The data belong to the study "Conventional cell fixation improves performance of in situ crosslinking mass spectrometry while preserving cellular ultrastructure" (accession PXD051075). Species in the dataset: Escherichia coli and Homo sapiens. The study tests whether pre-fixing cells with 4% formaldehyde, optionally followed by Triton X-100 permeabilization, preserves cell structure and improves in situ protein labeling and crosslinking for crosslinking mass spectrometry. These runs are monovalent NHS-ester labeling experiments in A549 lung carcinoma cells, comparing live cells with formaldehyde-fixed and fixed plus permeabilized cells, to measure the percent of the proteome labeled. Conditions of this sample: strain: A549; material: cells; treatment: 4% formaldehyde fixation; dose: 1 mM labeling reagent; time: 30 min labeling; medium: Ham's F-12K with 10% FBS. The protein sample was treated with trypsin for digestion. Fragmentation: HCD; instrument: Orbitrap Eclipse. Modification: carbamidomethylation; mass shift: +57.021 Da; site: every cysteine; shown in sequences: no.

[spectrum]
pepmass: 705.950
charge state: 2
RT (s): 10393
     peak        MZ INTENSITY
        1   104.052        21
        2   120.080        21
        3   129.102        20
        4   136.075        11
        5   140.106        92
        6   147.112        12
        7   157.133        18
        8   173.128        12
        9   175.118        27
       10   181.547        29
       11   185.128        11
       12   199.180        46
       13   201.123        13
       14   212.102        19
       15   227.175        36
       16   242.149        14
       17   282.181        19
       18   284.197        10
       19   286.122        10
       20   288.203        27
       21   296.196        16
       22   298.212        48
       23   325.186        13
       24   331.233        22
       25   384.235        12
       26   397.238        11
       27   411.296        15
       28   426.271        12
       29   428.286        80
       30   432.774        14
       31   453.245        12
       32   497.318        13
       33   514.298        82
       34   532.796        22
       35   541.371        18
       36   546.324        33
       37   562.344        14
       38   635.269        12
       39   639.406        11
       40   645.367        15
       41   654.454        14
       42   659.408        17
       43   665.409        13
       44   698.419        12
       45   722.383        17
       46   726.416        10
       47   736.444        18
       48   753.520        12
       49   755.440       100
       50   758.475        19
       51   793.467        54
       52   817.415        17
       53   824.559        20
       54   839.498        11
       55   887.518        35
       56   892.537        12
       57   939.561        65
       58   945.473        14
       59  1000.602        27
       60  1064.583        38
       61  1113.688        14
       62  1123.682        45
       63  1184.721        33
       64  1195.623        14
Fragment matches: 147.112: y1 +K | 331.233: y2 +K[Propionyl] | 546.324: y4 +SQ | 659.408: y5 +L | 758.475: y6 +V | 887.518: y7 +E | 1000.602: y8 +L | 1113.688: y9 +L | 1184.721: y10 +A | 227.175: b2 +LI | 298.212: b3 +A | 411.296: b4 +L | 129.102: y1-H2O | 199.180: a2
Match: LIALLEVLSQK[Propionyl]K
Probability: 0.90
Modified residues: propionylation on K11
Molecular formula: C66H119N15O18
Theoretical neutral mass: 1409.8858 Da
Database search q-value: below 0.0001
From protein: Filamin-A (FLNA, P21333)
Taxon: Homo sapiens
Precursor neutral mass: 1409.885 Da